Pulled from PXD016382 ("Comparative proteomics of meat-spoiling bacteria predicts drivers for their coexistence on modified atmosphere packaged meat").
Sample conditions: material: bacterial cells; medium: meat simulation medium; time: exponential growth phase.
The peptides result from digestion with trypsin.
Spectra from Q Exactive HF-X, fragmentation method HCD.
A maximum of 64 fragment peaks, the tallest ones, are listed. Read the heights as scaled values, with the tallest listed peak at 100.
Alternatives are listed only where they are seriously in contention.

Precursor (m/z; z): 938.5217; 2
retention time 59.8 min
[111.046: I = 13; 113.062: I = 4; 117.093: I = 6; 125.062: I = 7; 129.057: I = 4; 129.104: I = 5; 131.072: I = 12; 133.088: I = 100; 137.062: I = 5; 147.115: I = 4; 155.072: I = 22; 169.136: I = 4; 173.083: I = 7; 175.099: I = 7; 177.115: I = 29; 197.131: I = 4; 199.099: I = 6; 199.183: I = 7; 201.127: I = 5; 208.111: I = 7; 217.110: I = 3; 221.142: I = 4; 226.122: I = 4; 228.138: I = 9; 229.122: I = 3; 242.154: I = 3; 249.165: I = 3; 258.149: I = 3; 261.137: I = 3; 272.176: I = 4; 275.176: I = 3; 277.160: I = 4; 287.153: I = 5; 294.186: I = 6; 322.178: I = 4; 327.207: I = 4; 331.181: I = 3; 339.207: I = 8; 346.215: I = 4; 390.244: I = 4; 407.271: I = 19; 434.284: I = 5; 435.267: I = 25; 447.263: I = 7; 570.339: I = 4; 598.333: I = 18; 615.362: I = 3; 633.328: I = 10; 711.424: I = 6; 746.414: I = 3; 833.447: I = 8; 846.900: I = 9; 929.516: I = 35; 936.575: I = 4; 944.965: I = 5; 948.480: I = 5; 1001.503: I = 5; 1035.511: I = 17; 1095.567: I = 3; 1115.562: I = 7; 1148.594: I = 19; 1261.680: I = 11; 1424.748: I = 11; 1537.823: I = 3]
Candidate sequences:
1. QPIIYILSDSIGETAQK (0.99)
Modified residues: none
Chemical formula: C84H138N20O28
Calculated monoisotopic mass: 1874.9989 Da
Bond coverage: 14 of 16
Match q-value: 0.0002
Observed mass: 1875.029 Da
Peak identities:
ion	m/z
y1-H2O	129.104
y1	147.115
b2-H2O	208.111
b2	226.122
y2-NH3	258.149
y2	275.176
b3-NH3	322.178
b3	339.207
y3	346.215
internal IIY	390.244
b4-H2O	434.284
b4-NH3	435.267
y4	447.263
b5-NH3	598.333
b5	615.362
y6	633.328
b6-NH3	711.424
y7	746.414
y8	833.447
p-H2O²⁺	929.516
y9	948.480
y10	1035.511
y11	1148.594
y12	1261.680
y13	1424.748
y14	1537.823